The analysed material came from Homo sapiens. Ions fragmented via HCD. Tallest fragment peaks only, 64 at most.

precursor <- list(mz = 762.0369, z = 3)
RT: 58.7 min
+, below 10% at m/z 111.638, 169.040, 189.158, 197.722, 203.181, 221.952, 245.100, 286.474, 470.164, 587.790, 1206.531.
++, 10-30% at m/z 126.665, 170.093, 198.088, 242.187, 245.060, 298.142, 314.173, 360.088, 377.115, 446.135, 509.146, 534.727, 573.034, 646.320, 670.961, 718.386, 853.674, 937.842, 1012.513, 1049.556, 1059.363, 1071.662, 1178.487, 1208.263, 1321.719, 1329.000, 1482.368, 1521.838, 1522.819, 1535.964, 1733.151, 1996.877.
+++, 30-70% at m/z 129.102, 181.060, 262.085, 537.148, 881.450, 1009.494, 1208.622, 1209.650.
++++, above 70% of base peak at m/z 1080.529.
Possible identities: {"NM(ox)DC(cam)IIAEIKAQYDDIVTR": "99%"}
Modifications: oxidation on M2 and carbamidomethylation on C4; Chemical formula: C96H158N26O34S2; Matched intensity: 43%; Cleavages seen: 9 of 18; Order taken from the database: N1-M2, I5-E8, D14-R19
Labelled peaks: y6 at 718.386, y7 at 881.450, y8 at 1009.494, y9 at 1080.529, y10 at 1208.622, y11 at 1321.719, b2 at 262.085, b3 at 377.115, b4 at 537.148, b2-CH4SO at 198.088, b2-NH3 at 245.060, b3-NH3 at 360.088, internal IAE at 314.173